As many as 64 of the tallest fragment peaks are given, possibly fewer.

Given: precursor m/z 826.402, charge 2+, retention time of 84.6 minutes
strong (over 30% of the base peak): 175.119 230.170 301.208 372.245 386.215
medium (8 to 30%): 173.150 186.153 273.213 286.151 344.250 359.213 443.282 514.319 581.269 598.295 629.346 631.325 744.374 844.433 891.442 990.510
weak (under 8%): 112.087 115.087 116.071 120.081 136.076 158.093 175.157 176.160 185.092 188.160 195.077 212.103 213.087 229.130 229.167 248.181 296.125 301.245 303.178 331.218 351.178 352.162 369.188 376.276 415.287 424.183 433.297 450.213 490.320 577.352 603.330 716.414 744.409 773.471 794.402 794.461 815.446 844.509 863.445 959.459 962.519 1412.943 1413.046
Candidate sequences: {"[TMT6plex]-AAAADDFVPDM[Oxidation]QR": "secure"}
Elemental formula: C67[13C]4H111N18[15N]O24S
Theoretical neutral mass: 1650.7875 Da
Matched intensity: 72%
Backbone bonds with an ion: 11 of 12
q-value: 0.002
Precursor neutral mass: 1650.789 Da
Termini: one end was not made by the enzyme
Identified fragments: 112.09: Imm-R-NH3 | 120.08: Imm-F | 158.09: y1-NH3 | 175.12: y1 | 185.09: int. PD-CO | 213.09: int. PD | 230.17: cleaved tag | 273.21: a1 | 286.15: y2-NH3 | 301.21: b1 | 303.18: y2 | 344.25: a2 | 372.25: b2 | 386.22: y3-CH4SO | 415.29: a3 | 443.28: b3 | 450.21: y3 | 514.32: b4 | 598.30: y5-CH4SO | 629.35: b5 | 744.37: b6 | 794.40: precursor-CH4SO++ | 844.43: y7-CH4SO | 863.45: a7 | 891.44: b7 | 959.46: y8-CH4SO | 962.52: a8 | 990.51: b8

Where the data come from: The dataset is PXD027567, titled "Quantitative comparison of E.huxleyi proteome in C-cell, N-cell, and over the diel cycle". This one is from Emiliania huxleyi. The protease here was trypsin. Spectra from Q Exactive HF, fragmentation method HCD.